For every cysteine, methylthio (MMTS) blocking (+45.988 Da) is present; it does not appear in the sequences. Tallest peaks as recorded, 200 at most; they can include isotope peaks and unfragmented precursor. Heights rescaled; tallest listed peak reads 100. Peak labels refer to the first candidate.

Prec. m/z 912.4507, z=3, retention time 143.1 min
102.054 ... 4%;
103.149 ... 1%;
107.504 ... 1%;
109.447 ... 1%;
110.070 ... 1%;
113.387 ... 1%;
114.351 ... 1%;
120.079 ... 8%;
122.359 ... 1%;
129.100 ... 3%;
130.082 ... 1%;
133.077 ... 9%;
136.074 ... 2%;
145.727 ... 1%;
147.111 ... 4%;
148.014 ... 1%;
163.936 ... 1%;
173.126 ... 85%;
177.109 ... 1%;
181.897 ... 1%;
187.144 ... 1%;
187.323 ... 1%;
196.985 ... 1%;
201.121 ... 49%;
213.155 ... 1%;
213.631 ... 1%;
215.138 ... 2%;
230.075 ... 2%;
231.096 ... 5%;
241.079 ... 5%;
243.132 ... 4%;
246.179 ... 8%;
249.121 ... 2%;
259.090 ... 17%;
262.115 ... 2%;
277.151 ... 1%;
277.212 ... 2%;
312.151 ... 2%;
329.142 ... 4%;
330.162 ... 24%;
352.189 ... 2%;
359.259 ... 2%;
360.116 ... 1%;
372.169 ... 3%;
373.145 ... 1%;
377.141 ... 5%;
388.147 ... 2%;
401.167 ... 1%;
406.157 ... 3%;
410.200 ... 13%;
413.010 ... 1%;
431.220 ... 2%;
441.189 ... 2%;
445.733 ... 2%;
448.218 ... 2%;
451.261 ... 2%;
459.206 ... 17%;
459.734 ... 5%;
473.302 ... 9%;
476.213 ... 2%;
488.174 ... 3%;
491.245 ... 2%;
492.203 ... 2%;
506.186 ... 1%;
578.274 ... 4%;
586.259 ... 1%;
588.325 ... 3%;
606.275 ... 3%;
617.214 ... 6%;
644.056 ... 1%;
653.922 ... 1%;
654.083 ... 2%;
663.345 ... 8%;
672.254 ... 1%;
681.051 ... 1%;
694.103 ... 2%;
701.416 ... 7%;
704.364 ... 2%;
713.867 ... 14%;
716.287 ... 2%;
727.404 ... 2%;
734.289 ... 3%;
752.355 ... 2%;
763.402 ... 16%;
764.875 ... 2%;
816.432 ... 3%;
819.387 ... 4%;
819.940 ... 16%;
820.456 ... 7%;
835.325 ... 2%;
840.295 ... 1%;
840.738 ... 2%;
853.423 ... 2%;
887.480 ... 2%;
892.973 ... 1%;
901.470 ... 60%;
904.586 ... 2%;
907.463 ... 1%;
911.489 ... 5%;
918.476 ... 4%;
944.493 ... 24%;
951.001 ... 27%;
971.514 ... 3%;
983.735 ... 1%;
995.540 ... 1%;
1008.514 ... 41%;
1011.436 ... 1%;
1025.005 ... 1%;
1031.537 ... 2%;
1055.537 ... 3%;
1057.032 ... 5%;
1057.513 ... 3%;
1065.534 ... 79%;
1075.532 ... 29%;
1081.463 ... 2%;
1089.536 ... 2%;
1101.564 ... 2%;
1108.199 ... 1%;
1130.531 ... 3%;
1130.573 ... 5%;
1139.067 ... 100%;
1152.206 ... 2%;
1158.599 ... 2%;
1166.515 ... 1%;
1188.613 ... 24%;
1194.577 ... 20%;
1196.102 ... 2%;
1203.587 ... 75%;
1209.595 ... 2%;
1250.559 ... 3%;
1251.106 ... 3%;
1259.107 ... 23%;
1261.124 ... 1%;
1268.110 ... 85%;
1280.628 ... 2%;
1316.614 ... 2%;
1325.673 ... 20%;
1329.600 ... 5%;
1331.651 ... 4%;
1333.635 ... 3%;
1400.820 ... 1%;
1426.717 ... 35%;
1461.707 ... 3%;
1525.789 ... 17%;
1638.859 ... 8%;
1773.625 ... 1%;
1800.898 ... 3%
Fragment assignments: [(147.11, "y1 +K"), (246.18, "y2 +V"), (359.26, "y3 +I"), (473.30, "y4 +N"), (588.33, "y5 +N(+0.98)"), (701.42, "y6 +L"), (816.43, "y7 +D"), (887.48, "y8 +A"), (944.49, "y9 +G"), (1075.53, "y10 +M"), (1188.61, "y11 +L"), (1325.67, "y12 +H"), (663.35, "y12(2+)"), (1426.72, "y13 +T"), (713.87, "y13(2+)"), (1525.79, "y14 +V"), (763.40, "y14(2+)"), (1638.86, "y15 +L"), (819.94, "y15(2+)"), (901.47, "y16(2+) +Y"), (951.00, "y17(2+) +V"), (1008.51, "y18(2+) +D"), (1065.53, "y19(2+) +N"), (1139.07, "y20(2+) +F"), (1203.59, "y21(2+) +E"), (1268.11, "y22(2+) +E"), (201.12, "b2 +SL"), (330.16, "b3 +E"), (459.21, "b4 +E"), (606.28, "b5 +F"), (129.10, "y1-H2O"), (1057.51, "y10-H2O"), (1057.03, "y19-NH3(2+)"), (1194.58, "y21-H2O(2+)"), (1259.11, "y22-H2O(2+)"), (312.15, "b3-H2O"), (441.19, "b4-H2O"), (173.13, "a2"), (578.27, "a5"), (215.14, "internal LE-CO"), (230.08, "internal ND"), (231.10, "internal EE-CO"), (241.08, "internal EE-H2O"), (243.13, "internal LE"), (259.09, "internal EE"), (262.12, "internal FN"), (277.15, "internal YL"), (329.14, "internal NDV"), (377.14, "internal FND"), (388.15, "internal EEF-H2O"), (406.16, "internal EEF"), (451.26, "internal LVTH"), (491.25, "internal DVYL"), (492.20, "internal NDVY"), (506.19, "internal EFND"), (102.05, "immonium E"), (110.07, "immonium H"), (120.08, "immonium F"), (136.07, "immonium Y")]
Potential peptides: {"SLEEFNDVYLVTHLMGADLN(+0.98)NIVK": "very likely"}
Error: -8.1 ppm | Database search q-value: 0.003 | Protein: Mitogen-activated protein kinase 14 (Mapk14, P47811) | Species: Mus musculus | Observed mass: 2734.330 Da | Residues whose order the peaks leave open: S1-L2

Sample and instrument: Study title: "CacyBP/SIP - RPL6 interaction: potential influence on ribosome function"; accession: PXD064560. This one is from Mus musculus. The sample: strain: NB2a neuroblastoma cell line; material: cell lysate. Proteolysis: trypsin.